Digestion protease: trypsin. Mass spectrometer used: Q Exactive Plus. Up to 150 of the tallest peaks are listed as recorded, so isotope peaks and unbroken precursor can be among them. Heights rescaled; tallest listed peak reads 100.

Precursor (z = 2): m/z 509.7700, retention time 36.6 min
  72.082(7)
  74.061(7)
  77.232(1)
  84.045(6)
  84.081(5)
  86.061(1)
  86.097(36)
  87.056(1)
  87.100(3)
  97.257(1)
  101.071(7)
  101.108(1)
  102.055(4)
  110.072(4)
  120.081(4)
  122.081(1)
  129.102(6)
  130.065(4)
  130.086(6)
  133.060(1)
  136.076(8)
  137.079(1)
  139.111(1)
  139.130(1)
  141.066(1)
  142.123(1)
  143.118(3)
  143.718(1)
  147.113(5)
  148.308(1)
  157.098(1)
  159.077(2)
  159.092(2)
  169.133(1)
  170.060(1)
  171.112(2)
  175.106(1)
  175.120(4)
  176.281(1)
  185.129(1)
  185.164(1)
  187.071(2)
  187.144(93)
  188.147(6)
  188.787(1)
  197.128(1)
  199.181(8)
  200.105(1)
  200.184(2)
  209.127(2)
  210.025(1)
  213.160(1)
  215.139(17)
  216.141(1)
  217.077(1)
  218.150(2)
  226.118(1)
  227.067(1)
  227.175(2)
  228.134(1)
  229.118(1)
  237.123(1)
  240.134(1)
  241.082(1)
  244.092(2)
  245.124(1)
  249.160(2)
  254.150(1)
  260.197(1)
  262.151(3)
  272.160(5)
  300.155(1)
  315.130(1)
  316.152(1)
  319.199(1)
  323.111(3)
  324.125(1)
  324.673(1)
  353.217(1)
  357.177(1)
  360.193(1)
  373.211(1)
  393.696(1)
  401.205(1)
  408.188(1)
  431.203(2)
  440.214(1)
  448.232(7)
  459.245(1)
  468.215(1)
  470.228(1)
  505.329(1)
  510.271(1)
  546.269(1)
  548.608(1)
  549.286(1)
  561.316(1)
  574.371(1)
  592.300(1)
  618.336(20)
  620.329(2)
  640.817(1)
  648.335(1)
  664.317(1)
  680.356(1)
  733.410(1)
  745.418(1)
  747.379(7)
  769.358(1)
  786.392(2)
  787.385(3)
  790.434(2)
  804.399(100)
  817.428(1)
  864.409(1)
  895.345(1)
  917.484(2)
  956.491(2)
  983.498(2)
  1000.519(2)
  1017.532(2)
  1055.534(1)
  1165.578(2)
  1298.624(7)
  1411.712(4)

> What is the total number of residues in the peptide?
The peptide has 9 residues.

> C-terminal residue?
Arginine (R).

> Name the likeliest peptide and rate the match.
TLGEGLWSR
Posterior probability: 99%

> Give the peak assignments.
74.061: a_1
84.045: imm(E-H2O)
86.097: imm(L/I)
87.100: imm(L/I) M+1
102.055: imm(E)
143.118: internal LG-CO
159.077: internal GE-CO
159.092: imm(W)
171.112: internal LG
175.120: y_1
187.071: internal GE
187.144: a_2
188.147: a_2 M+1
197.128: b_2-H2O
215.139: b_2
216.141: b_2 M+1
244.092: internal GEG
245.124: y_2-NH3
254.150: b_3-H2O
262.151: y_2
272.160: b_3
300.155: internal LGE
357.177: internal LGEG
373.211: a_4
393.696: y_7-H2O++
401.205: b_4
431.203: y_3-NH3
440.214: b_5-H2O
448.232: y_3
459.245: y_8++
561.316: y_4
618.336: y_5
747.379: y_6
786.392: y_7-H2O
804.399: y_7
917.484: y_8

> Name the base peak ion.
What appears at m/z 804.399 is y_7, namely the last 7 residues (GEGLWSR), charge 1+.

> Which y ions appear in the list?
y1, y2, y3, y4, y5, y6, y7 and y8.